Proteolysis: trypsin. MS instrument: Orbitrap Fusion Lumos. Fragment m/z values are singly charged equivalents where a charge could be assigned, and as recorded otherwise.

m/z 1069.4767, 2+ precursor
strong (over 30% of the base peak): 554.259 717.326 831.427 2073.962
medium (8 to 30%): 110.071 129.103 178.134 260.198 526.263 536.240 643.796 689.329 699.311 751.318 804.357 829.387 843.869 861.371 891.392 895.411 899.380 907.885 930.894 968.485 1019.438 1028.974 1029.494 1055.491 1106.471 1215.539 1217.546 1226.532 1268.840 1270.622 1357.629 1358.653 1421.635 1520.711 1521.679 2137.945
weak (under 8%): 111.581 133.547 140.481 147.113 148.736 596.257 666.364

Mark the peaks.
110.071 immonium H | 129.103 y1-H2O | 147.113 y1 | 260.198 y2 | 526.263 a5 | 536.240 b5-H2O | 554.259 b5 | 689.329 a6 | 699.311 b6-H2O | 717.326 b6 | 751.318 b14²⁺ | 804.357 b7 | 829.387 y15-CH4SO²⁺ | 831.427 y8-CH4SO | 861.371 y15²⁺ | 891.392 b8 | 895.411 y8 | 930.894 b17-H2O²⁺ | 968.485 y9-CH4SO | 1019.438 b9 | 1106.471 b10 | 1357.629 y13-CH4SO | 1421.635 y13 | 2137.945 precursor

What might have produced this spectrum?
  LSSEHYSSQSHGNSM(ox)TELK, 99%

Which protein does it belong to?
AF4/FMR2 family member 4 (AFF4, Q9UHB7), residues 270 to 288.